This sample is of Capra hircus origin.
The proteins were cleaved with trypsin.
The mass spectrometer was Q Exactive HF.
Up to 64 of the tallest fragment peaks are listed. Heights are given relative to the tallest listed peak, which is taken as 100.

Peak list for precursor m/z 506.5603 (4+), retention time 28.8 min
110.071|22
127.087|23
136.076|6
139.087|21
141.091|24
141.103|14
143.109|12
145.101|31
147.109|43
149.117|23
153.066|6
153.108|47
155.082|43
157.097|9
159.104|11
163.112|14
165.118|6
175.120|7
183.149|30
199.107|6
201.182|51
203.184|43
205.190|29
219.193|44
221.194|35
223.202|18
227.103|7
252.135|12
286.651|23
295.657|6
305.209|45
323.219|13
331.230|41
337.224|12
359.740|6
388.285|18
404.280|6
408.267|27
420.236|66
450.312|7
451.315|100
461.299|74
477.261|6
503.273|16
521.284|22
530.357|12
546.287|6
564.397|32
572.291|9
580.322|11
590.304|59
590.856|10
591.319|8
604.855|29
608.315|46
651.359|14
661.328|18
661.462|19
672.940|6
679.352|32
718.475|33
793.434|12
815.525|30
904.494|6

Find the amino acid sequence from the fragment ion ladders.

At charge 4+, a precursor m/z of 506.5603 gives a neutral mass of 2022.212 Da.

y series, read from the C-terminus, starting from water plus a proton (19.018):
y1 451.315: +432.297 = K(+304.21)
y2 564.397: +113.082 = L/I
y4 718.475: +154.078 = perhaps G + P (order unknown)
y5 815.525: +97.050 = P
Final y -> MH+: 1207.69 = a gap (residues unknown)

b series (read from the N-terminus; start 1.007, a proton):
b1 420.236: +419.229 = D with the terminal +304.21
b2 521.284: +101.048 = T
b3 608.315: +87.031 = S
b4 679.352: +71.037 = A

b 679.352 plus y 815.525 differs from the neutral mass plus two protons by 529.35 = perhaps K(+304.21) + P (order unknown)

These steps get as far as [+304.2054]-DTSA[gap 529.35]P[gap 154.078]LK[+304.2054], leaving the gaps open. Each L may be isoleucine.

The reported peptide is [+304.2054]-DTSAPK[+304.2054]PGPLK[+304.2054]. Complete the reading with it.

529.35: PK[+304.2054], 529.353 by calculation
154.078: GP, 154.074 by calculation
Total: 2022.224 Da calculated, 2022.212 Da from the precursor.

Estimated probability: 99%
Matched peaks: 252.135 int. PGP, 305.209 intact tag, 331.230 y3++, 359.740 y4++, 408.267 y5++, 420.236 b1, 451.315 y1, 503.273 b2-H2O, 521.284 b2, 564.397 y2, 580.322 a3, 590.304 b3-H2O, 604.855 b6++, 608.315 b3, 651.359 a4, 672.940 y7++, 679.352 b4, 718.475 y4, 815.525 y5